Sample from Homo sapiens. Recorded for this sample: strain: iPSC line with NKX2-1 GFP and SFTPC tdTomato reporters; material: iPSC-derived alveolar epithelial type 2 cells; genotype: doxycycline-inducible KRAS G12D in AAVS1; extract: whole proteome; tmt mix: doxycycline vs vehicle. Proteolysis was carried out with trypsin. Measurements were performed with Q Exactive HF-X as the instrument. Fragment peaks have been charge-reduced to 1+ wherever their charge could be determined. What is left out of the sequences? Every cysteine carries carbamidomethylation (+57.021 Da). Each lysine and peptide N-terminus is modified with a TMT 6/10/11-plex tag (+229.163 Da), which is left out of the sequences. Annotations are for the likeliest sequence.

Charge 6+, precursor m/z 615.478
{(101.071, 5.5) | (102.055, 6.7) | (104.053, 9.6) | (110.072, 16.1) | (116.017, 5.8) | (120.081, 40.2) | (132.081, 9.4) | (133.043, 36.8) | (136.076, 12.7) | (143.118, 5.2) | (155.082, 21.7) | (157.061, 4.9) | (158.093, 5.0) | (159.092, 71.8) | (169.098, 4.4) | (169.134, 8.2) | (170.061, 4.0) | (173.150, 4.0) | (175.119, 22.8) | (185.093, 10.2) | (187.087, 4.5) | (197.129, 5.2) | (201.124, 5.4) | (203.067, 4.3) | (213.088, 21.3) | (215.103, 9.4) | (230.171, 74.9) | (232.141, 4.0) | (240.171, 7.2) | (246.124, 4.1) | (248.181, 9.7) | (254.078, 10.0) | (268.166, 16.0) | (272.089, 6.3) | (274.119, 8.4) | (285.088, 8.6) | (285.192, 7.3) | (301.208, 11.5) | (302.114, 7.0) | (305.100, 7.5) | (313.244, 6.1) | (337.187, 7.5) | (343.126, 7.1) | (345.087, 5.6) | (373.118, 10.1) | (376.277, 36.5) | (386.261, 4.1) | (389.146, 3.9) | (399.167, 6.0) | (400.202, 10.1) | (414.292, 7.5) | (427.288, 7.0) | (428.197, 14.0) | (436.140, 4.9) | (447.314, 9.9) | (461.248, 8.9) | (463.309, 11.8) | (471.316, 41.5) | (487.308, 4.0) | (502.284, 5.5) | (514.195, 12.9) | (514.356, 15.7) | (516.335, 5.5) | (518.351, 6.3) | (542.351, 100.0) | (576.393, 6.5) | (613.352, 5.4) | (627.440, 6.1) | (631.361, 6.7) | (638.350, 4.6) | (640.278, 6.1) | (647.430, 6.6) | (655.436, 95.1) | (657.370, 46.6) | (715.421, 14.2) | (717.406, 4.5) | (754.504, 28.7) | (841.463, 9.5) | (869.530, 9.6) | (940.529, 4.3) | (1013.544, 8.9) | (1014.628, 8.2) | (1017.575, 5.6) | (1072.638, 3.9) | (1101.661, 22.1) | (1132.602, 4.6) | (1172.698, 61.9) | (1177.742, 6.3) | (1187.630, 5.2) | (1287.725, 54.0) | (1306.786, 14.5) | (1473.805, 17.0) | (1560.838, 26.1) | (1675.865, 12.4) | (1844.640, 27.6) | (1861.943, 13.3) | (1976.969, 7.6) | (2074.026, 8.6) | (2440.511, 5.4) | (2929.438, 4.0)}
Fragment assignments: immonium C(cam) at 133.043, int. PG at 155.082, y1-NH3 at 158.093, immonium W at 159.092, int. AP at 169.098, int. PV-CO at 169.134, y1 at 175.119, int. PD-CO at 185.093, int. PV at 197.129, int. VT at 201.124, int. DS at 203.067, int. PD at 213.088, int. VD at 215.103, whole tag at 230.171, int. SW-CO at 246.124, int. PGL at 268.166, int. SW at 274.119, b1 at 301.208, int. DW at 302.114, int. CPD at 373.118, int. WDS at 389.146, int. PDW at 399.167, b2 at 414.292, int. PGLC at 428.197, y4 at 461.248, b3 at 471.316, int. PDWD at 514.195, a4 at 514.356, int. ASK at 516.335, b4 at 542.351, a5 at 627.440, int. DASK at 631.361, int. PGLCPD at 640.278, b5 at 655.436, y6 at 657.370, b6 at 754.504, b7 at 869.530, y7 at 1014.628, y8 at 1101.661, y9 at 1172.698, b10 at 1187.630, y10 at 1287.725, y11 at 1473.805, y12 at 1560.838, y13 at 1675.865, y14 at 1861.943, y15 at 1976.969, y16 at 2074.026
Assignment: ALGALVDSCAPGLCPDWDSWDASKPVTNAR [99%]
Chemical formula: C155[13C]8H253N41[15N]2O50S2 | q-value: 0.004 | Species: Homo sapiens | Precursor neutral mass: 3686.824 Da | Order not shown by the fragments: S8-A10, P11-C14, P25-V26, T27-A29